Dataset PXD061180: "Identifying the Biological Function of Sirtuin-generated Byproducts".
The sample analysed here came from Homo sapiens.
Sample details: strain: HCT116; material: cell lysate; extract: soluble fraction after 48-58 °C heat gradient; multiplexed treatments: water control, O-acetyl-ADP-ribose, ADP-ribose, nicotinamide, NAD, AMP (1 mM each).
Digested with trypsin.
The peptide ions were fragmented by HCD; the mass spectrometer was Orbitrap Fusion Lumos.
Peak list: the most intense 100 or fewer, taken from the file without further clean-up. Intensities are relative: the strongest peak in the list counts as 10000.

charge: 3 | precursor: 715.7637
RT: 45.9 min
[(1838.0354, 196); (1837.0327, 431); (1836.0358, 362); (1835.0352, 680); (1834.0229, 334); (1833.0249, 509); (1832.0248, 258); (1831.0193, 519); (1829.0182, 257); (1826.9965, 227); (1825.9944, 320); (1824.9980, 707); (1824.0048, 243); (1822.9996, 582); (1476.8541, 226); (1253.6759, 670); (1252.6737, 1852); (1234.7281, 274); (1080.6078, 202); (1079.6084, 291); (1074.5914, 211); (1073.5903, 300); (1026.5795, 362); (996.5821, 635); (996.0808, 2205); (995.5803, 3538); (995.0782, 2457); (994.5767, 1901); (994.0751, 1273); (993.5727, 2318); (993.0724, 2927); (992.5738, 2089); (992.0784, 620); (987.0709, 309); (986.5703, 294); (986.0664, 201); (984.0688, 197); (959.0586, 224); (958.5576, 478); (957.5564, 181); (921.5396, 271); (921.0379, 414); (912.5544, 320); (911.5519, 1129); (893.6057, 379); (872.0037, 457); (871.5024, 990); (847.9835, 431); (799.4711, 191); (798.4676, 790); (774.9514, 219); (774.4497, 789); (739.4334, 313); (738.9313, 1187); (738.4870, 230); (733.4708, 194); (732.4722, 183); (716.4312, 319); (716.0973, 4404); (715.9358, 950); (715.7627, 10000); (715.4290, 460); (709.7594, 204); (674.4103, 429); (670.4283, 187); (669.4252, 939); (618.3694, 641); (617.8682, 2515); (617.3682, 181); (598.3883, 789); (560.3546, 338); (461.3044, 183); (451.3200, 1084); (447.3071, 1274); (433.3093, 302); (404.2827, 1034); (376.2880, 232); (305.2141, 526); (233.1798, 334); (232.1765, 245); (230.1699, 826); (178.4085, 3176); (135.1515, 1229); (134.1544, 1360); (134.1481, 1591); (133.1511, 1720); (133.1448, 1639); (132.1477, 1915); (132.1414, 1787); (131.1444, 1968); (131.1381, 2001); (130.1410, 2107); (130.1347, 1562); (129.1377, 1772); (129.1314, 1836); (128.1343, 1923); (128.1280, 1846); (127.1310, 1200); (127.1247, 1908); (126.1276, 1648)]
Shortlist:
1) (tmtpro)-VGK(tmtpro)PEDIEAFK(tmtpro): almost certain
PTMs: a TMTpro tag on the N-terminus, a TMTpro tag on K3 and a TMTpro tag on K11; Monoisotopic mass: 2144.2663 Da; Error: +1.4 ppm; Backbone bonds with an ion: 9 of 10; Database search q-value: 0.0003; Neutral mass: 2144.269 Da; Residues whose order the peaks leave open: P4-E5
What each peak is:
* 715.7627 = precursor³⁺
* 716.0973 = precursor³⁺ 13C
* 617.8682 = b6²⁺
* 130.1410 = reporter
* 131.1381 = reporter
* 131.1444 = reporter
* 128.1343 = reporter
* 132.1477 = reporter
* 127.1247 = reporter
* 1252.6737 = y8
* 128.1280 = reporter
* 129.1314 = reporter
* 132.1414 = reporter
* 129.1377 = reporter
* 133.1511 = reporter
* 126.1276 = reporter
* 133.1448 = reporter
* 134.1481 = reporter
* 130.1347 = reporter
* 134.1544 = reporter
* 447.3071 = b3²⁺
* 135.1515 = reporter
* 127.1310 = reporter
* 738.9313 = b8²⁺
* 911.5519 = y5
* 451.3200 = y1
* 404.2827 = b1
* 871.5024 = y10²⁺
* 669.4252 = y3
* 798.4676 = y4
* 598.3883 = y2
* 774.4497 = b9²⁺
* 1253.6759 = y8 13C
* 618.3694 = b6²⁺ 13C
* 305.2141 = whole tag
* 872.0037 = y10²⁺ 13C
* 847.9835 = b10²⁺
* 674.4103 = b7²⁺
* 893.6057 = b3
* 1026.5795 = y6
* 560.3546 = b5²⁺
* 912.5544 = y5 13C
* 716.4312 = int(GK(tmtpro)PE)
* 739.4334 = b8²⁺ 13C
* 433.3093 = a2
* 1234.7281 = b6
* 376.2880 = a1
* 1476.8541 = b8
* 774.9514 = b9²⁺ 13C
* 709.7594 = precursor-H2O³⁺
* 799.4711 = y4 13C
* 670.4283 = y3 13C
* 461.3044 = b2